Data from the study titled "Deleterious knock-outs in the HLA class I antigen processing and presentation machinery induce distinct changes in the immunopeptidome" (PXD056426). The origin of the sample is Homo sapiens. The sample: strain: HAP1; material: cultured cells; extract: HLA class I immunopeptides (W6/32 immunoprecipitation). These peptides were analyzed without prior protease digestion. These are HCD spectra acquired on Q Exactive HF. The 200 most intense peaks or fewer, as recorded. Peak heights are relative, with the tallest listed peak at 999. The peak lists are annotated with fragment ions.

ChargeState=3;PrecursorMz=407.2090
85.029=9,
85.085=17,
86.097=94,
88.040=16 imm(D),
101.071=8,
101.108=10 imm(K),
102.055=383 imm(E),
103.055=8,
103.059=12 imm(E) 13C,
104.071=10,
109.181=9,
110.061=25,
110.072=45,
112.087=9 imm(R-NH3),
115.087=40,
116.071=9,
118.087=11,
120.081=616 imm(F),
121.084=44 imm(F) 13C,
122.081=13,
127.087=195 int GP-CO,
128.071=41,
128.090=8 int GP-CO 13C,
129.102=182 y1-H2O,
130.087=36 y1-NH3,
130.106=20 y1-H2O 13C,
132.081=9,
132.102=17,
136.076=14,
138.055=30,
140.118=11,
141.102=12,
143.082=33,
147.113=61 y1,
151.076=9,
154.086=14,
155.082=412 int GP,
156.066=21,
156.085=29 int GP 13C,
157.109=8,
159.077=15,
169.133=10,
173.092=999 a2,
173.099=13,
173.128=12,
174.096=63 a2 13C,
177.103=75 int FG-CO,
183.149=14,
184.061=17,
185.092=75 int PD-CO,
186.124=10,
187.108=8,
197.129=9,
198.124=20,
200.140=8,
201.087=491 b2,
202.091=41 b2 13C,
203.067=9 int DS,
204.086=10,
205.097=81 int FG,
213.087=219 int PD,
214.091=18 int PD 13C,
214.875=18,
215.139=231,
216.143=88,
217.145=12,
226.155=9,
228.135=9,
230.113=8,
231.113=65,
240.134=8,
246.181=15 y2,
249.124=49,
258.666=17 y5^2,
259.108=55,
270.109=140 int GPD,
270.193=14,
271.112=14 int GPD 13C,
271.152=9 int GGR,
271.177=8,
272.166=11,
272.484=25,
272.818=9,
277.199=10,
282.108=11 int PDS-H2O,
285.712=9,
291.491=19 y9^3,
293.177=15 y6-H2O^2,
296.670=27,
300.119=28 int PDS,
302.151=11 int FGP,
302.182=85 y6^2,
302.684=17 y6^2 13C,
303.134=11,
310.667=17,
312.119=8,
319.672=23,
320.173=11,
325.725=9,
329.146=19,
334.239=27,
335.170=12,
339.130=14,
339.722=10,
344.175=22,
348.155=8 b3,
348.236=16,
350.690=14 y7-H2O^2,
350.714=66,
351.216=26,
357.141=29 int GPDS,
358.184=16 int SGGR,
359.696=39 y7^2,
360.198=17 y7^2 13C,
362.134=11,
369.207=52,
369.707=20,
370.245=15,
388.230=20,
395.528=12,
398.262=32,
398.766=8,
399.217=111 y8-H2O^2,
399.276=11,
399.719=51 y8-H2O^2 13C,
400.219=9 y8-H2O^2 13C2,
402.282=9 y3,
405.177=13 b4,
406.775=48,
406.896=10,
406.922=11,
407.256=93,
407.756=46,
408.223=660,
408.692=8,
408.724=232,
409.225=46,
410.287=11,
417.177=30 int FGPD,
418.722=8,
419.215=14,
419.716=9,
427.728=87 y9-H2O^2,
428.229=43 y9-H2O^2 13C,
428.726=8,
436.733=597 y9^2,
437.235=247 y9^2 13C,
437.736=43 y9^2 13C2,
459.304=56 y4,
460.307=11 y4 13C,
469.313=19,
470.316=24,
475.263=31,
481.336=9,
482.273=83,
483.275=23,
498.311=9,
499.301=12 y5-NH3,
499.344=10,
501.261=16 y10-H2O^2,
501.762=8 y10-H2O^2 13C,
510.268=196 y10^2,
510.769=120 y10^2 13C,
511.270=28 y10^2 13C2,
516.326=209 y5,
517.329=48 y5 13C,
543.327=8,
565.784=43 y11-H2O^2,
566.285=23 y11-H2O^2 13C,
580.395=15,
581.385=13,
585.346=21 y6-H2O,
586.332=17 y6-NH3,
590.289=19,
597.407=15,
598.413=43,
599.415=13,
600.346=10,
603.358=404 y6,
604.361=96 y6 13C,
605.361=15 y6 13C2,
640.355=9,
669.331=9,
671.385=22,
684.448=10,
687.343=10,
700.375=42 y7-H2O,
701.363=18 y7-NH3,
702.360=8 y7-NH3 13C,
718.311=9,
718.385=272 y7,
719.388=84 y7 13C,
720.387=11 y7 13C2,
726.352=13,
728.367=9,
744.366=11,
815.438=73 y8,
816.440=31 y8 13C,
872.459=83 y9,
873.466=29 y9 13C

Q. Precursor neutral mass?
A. 1218.605 Da, obtained as 3 × (m/z − 1.00728).

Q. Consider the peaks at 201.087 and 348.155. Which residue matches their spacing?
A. Subtraction gives 147.068, which matches the residue mass of phenylalanine (F) (147.068).

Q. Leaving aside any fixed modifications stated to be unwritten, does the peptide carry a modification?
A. No, there is none to report.

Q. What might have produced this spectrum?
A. AEFGPDSGGRVK
Estimated confidence: confident